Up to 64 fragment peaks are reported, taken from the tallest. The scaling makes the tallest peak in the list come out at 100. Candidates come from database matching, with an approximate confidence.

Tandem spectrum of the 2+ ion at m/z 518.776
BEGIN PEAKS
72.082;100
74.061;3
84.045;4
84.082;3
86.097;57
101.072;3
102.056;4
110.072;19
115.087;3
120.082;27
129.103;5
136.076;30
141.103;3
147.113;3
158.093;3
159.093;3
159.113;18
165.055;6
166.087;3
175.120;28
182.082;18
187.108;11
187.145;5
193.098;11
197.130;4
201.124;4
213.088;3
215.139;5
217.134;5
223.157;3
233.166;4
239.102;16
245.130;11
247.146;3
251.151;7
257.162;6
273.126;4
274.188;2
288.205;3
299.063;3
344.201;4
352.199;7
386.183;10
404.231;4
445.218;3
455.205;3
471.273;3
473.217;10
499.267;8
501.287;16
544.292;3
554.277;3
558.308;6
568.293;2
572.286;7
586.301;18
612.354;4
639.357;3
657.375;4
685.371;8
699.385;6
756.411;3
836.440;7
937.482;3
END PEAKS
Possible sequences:
  VSFTHLIGY: 0.90
Elemental formula: C50H73N11O13
Calculated mass: 1035.5389 Da
Backbone bonds with an ion: 6 of 8
Protein's organism: Streptomyces rimosus
Neutral mass: 1035.537 Da
Residues whose order the peaks leave open: F3-H5
Fragment annotation: Imm-V (72.082), Imm-T (74.061), Imm-L/I (86.097), Imm-H (110.072), Imm-F (120.082), Imm-Y (136.076), a2 (159.113), y1 (182.082), b2 (187.108), internal HL-CO (223.157), y2 (239.102), internal HL (251.151), internal THL (352.199), internal FTH (386.183), internal SFTH (473.217), internal FTHL (499.267), a5 (544.292), b5-H2O (554.277), b5 (572.286), a6 (657.375), b6 (685.371), y8 (937.482)

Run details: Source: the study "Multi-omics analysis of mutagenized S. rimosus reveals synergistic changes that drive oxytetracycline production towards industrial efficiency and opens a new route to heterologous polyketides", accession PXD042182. Sample species: Streptomyces rimosus subsp. rimosus. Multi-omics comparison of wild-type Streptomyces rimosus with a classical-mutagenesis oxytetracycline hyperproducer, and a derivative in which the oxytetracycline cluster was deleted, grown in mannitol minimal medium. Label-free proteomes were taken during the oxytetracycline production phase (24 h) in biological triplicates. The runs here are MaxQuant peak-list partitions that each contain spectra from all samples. The peptides result from digestion with trypsin. Acquisition was done on Q Exactive HF. Charge deconvolution was applied to those fragments whose charge was readable.